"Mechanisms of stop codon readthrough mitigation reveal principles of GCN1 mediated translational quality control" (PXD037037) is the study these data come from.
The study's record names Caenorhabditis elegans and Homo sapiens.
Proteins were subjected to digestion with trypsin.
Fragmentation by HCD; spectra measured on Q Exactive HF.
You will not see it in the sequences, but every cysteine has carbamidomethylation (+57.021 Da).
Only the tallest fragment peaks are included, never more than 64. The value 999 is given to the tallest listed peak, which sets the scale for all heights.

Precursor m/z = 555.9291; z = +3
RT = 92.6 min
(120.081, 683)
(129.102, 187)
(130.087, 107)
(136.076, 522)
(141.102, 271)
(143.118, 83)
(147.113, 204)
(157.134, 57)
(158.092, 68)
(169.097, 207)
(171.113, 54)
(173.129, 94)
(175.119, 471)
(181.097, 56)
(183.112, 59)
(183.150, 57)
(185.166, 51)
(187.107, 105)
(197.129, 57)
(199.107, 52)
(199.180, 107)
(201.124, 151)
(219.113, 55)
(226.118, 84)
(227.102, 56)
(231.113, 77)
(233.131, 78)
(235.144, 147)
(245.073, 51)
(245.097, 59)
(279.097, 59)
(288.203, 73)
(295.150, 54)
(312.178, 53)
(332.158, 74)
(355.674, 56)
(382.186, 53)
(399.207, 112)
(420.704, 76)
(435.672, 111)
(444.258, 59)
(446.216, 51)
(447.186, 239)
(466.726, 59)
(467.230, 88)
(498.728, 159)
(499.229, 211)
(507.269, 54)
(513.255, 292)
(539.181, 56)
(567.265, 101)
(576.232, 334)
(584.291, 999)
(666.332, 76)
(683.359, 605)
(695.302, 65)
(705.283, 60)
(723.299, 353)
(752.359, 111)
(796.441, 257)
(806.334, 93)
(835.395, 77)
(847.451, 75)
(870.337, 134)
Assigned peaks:
584.291	y5
120.081	imm. F
683.359	y6
136.076	imm. Y
175.119	y1
723.299	b6
576.232	b5
513.255	y4
141.102	a2
796.441	y7
447.186	b4
169.097	b2
870.337	b7
399.207	y3
567.265	y5-17
806.334	b7-64
143.118	internal-VA-28
666.332	y6-17
332.158	b3
158.092	y1-17
695.302	a6
705.283	b6-18
279.097	internal-YD
539.181	internal-DEFM[Oxidation]
295.150	y2-17
171.113	internal-VA
382.186	y3-17
312.178	y2
First choice: PAYDEFM[Oxidation]IVANSHR
Confidence in the match: very high, 99%
Molecular formula: C73H108N20O23S
Precursor mass error: +2.3 ppm
Bonds covered: 12 of 13
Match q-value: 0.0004
Protein: Probable dolichyl-diphosphooligosaccharide--protein glycosyltransferase subunit 3 (ZK686.3, P34669)
Protein's organism: Caenorhabditis elegans
Measured neutral mass: 1664.765 Da
Order taken from the database: P1-A2